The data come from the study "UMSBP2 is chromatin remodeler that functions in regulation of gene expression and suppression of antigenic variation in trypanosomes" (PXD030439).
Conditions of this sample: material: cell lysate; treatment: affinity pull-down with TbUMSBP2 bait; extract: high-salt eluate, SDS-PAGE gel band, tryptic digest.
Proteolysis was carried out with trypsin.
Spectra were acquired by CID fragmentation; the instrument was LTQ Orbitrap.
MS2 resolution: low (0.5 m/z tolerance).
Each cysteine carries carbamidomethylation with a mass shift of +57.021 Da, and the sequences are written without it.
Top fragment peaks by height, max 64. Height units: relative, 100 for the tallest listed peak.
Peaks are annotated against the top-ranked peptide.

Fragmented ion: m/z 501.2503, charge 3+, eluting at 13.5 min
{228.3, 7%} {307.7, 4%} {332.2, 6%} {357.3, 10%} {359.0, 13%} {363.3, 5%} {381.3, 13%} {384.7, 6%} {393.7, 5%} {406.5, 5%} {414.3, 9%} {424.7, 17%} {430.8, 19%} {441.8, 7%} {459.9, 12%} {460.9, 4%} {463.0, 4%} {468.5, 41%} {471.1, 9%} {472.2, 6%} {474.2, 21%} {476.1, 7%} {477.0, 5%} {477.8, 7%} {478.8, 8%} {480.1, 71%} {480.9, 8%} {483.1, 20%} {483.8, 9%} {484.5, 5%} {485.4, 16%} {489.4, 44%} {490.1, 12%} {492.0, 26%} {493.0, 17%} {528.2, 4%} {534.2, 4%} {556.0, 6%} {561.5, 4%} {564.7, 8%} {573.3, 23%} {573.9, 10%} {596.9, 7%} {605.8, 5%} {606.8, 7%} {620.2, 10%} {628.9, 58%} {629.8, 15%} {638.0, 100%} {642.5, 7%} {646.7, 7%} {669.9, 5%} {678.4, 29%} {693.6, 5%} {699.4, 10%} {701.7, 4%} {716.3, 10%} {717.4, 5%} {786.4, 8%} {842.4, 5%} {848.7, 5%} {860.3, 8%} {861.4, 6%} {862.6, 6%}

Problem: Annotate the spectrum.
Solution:
* 381.3 = y3
* 528.2 = y4
* 716.3 = y6
* 359.0 = y6++
* 860.3 = y8
* 430.8 = y8++
* 480.1 = y9++
* 573.3 = y11++
* 638.0 = y12++
* 468.5 = y13+++
* 228.3 = b2
* 357.3 = b3
* 414.3 = b4
* 642.5 = b6
* 699.4 = b7
* 786.4 = b8
* 561.5 = b11++
* 678.4 = b13++
* 478.8 = b10-H2O++
* 628.9 = y12-H2O++ or y5
* 717.4 = y6 isotope

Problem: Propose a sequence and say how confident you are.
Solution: VKEGEVGSSTM[+15.9949]PHK (confident, 99%)

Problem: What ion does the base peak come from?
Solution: The peak at m/z 638.0 is assigned to y12++, which represents the last 12 residues (EGEVGSSTMPHK), charge 2+.